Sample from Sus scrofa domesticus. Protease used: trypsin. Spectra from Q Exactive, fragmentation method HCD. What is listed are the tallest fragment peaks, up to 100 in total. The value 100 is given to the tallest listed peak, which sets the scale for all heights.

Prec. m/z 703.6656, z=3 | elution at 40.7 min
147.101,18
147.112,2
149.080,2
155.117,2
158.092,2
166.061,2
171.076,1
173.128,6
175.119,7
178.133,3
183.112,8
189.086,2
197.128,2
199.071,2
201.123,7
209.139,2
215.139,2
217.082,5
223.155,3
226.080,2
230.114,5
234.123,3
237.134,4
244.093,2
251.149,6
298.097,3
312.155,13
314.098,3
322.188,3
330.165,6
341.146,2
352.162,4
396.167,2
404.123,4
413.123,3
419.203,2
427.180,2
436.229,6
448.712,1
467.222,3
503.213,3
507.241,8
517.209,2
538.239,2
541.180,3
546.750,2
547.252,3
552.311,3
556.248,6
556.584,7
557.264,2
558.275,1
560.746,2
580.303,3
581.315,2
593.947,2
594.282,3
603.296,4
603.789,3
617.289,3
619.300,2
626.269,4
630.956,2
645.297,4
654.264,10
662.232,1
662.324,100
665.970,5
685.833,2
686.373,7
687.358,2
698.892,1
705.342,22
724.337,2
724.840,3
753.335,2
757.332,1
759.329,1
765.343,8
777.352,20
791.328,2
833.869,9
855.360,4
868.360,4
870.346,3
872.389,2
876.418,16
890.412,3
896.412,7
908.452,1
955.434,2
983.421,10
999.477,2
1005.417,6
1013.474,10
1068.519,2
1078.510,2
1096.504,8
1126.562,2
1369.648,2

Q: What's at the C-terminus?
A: That is arginine (R).

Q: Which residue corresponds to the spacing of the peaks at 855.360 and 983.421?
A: Difference 128.061, in line with glutamine (Q) (residue mass 128.059).

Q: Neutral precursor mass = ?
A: 2107.975 Da, from (m/z − 1.00728) × 3.

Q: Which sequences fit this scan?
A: LSELHC[+57.0215]DQLHVDPENFR (prob. 99%)

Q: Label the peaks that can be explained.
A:
  662.32 y5
  777.35 y6
  876.42 y7
  312.16 b3-H2O
  983.42 b8
  1013.47 y8
  833.87 y13^2+
  765.34 y12^2+
  1096.50 b9
  183.11 b2-H2O
  507.24 y8^2+
  175.12 y1
  201.12 b2
  173.13 a2
  330.17 b3
  251.15 int LH
  436.23 y3
  665.97 y16^3+
  217.08 int SE
  645.30 y5-NH3
  237.13 int HV
  404.12 int C[+57.0215]DQ
  352.16 int HVD
  855.36 b7
  298.10 int HC[+57.0215]
  552.31 a5
  580.30 b5
  541.18 int HC[+57.0215]DQ
  594.28 y14^3+ M+1
  617.29 b10^2+
  890.41 y14^2+
  322.19 y2
  413.12 int HC[+57.0215]D
  724.84 b12^2+ M+1
  223.16 int LH-CO
  467.22 int SELH
  209.14 int HV-CO
  189.09 int SE-CO
  199.07 int SE-H2O
  517.21 int C[+57.0215]DQL
  593.95 y14^3+
  724.34 b12^2+
  419.20 y3-NH3
  1126.56 y9
  619.30 y10-NH3^2+
  1369.65 y11
  341.15 int PEN
  158.09 y1-NH3
  244.09 int DQ